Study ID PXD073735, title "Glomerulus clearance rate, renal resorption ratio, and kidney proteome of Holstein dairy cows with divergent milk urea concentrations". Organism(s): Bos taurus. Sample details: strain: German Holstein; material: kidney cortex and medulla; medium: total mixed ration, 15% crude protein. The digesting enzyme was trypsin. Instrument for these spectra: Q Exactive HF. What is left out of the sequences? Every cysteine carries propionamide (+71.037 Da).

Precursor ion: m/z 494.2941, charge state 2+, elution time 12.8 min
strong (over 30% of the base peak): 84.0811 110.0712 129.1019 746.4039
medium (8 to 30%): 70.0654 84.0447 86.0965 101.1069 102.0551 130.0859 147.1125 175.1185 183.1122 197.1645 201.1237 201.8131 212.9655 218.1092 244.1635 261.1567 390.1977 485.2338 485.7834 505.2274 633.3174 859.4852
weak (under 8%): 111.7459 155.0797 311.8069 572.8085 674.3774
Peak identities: 147.11 y1 +K, 261.16 y3 +GG, 390.20 y4 +E, 505.23 y5 +D, 633.32 y6 +K, 746.40 y7 +L, 859.49 y8 +I, 129.10 y1-H2O, 130.09 y1-NH3, 101.11 a1, 485.78 precursor-NH3 2+, 84.04 Imm-E-H2O, 84.08 Imm-K-NH3, 86.10 Imm-L/I, 102.06 Imm-E
Possible identities:
1. KILKDEGGK: 0.99
Theoretical neutral mass: 986.5760 Da; Precursor mass error: -2.4 ppm; Intensity explained: 64%; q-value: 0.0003; Precursor neutral mass: 986.574 Da; Residues whose order the peaks leave open: none